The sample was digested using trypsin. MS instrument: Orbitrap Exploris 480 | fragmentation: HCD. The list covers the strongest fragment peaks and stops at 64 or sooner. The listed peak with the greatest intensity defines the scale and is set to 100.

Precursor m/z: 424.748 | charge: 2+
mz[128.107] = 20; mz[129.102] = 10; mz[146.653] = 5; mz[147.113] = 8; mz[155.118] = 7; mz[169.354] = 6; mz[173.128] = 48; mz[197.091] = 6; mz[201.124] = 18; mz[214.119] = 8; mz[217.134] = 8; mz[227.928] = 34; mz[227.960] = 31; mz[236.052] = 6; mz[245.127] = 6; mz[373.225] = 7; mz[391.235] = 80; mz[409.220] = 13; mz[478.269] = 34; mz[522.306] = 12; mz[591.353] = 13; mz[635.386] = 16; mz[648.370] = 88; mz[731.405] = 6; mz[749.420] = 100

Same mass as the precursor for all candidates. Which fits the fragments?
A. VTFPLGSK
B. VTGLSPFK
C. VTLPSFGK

(B)

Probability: 99%
Interpreted peaks:
* 749.420 = y7
* 648.370 = y6
* 391.235 = y3
* 173.128 = a2
* 478.269 = y4
* 201.124 = b2
* 591.353 = y5
* 129.102 = y1-H2O
* 147.113 = y1
* 217.134 = internal-PF-CO
* 373.225 = y3-H2O
* 245.127 = internal-PF
* 731.405 = y7-H2O